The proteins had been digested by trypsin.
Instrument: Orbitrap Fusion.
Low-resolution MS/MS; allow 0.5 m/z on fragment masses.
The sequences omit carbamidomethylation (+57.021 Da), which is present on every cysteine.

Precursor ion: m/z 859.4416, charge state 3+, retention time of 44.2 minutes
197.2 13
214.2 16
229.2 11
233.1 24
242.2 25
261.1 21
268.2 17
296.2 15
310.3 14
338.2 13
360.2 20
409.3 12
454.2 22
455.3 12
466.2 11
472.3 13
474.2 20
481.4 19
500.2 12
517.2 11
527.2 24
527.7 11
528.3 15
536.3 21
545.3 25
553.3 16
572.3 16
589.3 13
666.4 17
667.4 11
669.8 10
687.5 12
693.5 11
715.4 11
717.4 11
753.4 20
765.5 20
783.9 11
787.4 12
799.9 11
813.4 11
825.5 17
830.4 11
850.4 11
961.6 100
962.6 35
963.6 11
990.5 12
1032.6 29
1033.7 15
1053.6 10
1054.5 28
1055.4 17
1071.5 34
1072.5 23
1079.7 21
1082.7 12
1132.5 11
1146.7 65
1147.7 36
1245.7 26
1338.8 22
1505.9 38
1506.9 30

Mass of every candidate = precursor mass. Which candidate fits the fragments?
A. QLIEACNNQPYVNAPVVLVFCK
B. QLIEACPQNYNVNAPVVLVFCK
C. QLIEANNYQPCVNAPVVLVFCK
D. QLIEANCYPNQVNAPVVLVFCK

Answer A: QLIEACNNQPYVNAPVVLVFCK. A count of matched b and y ions gives 15 for A, 13 for B, 12 for C and 13 for D.

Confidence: 0.99
Annotation: 454.2 -> y3 | 553.3 -> y4 | 666.4 -> y5 | 765.5 -> y6 | 961.6 -> y8 | 481.4 -> y8(2+) | 1032.6 -> y9 | 1146.7 -> y10 | 1245.7 -> y11 | 1505.9 -> y13 | 753.4 -> y13(2+) | 242.2 -> b2 | 715.4 -> b6 | 1071.5 -> b9 | 338.2 -> b3-NH3 | 466.2 -> b4-H2O | 1054.5 -> b9-NH3 | 214.2 -> a2 | 536.3 -> y4-NH3 or b9(2+) | 962.6 -> y8 isotope | 1033.7 -> y9 isotope | 1055.4 -> b9-NH3 isotope | 1072.5 -> b9 isotope | 1147.7 -> y10 isotope | 1506.9 -> y13 isotope